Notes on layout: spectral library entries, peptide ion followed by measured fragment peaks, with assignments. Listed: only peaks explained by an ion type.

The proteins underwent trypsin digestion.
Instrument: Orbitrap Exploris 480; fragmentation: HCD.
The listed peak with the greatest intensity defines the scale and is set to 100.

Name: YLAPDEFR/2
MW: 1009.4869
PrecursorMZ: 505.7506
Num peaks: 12
136.08 96 immonium Y
175.12 27 y1
249.16 100 a2
277.15 55 b2
322.19 15 y2
332.16 31 y5++
367.68 6 y6++
451.23 13 y3
566.26 11 y4
663.31 85 y5
734.35 99 y6
847.42 19 y7
Reliability: secure

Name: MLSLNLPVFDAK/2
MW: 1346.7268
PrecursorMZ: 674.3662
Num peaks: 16
104.05 25 immonium M
120.08 69 immonium F
129.10 44 y1-H2O
147.11 27 y1
183.15 26 internal LP-CO
200.14 17 y2-H2O
211.14 23 internal LP
217.14 100 a2
218.15 17 y2
245.13 45 b2
315.16 16 y3-H2O
332.16 20 b3
676.37 90 y6
789.45 27 y7
903.49 59 y8
1103.61 66 y10
Reliability: probable